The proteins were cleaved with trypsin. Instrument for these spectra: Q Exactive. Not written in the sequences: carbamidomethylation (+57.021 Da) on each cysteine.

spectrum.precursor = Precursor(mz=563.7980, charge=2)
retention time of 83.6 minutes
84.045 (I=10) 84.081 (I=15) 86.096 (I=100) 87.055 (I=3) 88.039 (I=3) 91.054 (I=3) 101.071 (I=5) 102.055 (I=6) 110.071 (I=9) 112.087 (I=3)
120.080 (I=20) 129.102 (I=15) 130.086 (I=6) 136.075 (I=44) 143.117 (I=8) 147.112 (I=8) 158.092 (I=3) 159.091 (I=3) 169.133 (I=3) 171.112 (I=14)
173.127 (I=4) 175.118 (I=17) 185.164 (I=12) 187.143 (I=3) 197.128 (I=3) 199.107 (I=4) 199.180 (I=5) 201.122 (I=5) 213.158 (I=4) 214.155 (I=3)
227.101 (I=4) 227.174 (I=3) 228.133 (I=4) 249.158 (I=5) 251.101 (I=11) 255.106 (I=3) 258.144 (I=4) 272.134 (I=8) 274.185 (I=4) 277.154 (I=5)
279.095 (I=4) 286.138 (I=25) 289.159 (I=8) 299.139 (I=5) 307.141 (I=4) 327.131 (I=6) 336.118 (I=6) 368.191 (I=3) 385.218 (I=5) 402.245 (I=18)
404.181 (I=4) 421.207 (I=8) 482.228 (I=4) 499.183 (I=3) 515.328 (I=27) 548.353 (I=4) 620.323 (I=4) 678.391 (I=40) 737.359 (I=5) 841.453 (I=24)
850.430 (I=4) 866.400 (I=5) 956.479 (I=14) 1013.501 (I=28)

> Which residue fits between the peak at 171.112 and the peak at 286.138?
The residue mass of aspartate (D) is 115.027, which matches the gap of 115.026.

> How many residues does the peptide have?
The peptide has 9 residues.

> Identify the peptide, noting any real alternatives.
LGDYYILNR [very strong]

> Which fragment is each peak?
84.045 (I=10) [unknown] 84.081 (I=15) [unknown] 86.096 (I=100) [immonium L/I] 87.055 (I=3) [immonium N] 88.039 (I=3) [immonium D] 91.054 (I=3) [unknown] 101.071 (I=5) [unknown] 102.055 (I=6) [unknown] 110.071 (I=9) [unknown] 112.087 (I=3) [immonium R-NH3]
120.080 (I=20) [unknown] 129.102 (I=15) [unknown] 130.086 (I=6) [unknown] 136.075 (I=44) [immonium Y] 143.117 (I=8) [a2] 147.112 (I=8) [unknown] 158.092 (I=3) [y1-NH3] 159.091 (I=3) [unknown] 169.133 (I=3) [unknown] 171.112 (I=14) [b2]
173.127 (I=4) [unknown] 175.118 (I=17) [y1] 185.164 (I=12) [unknown] 187.143 (I=3) [unknown] 197.128 (I=3) [unknown] 199.107 (I=4) [unknown] 199.180 (I=5) [int IL-CO] 201.122 (I=5) [unknown] 213.158 (I=4) [unknown] 214.155 (I=3) [unknown]
227.101 (I=4) [unknown] 227.174 (I=3) [int IL] 228.133 (I=4) [int LN] 249.158 (I=5) [int YI-CO] 251.101 (I=11) [int DY-CO] 255.106 (I=3) [unknown] 258.144 (I=4) [a3] 272.134 (I=8) [y2-NH3] 274.185 (I=4) [unknown] 277.154 (I=5) [int YI]
279.095 (I=4) [int DY] 286.138 (I=25) [b3] 289.159 (I=8) [y2] 299.139 (I=5) [int YY-CO] 307.141 (I=4) [unknown] 327.131 (I=6) [int YY] 336.118 (I=6) [int GDY] 368.191 (I=3) [unknown] 385.218 (I=5) [y3-NH3] 402.245 (I=18) [y3]
404.181 (I=4) [unknown] 421.207 (I=8) [unknown] 482.228 (I=4) [unknown] 499.183 (I=3) [int GDYY] 515.328 (I=27) [y4] 548.353 (I=4) [unknown] 620.323 (I=4) [unknown] 678.391 (I=40) [y5] 737.359 (I=5) [unknown] 841.453 (I=24) [y6]
850.430 (I=4) [unknown] 866.400 (I=5) [unknown] 956.479 (I=14) [y7] 1013.501 (I=28) [y8]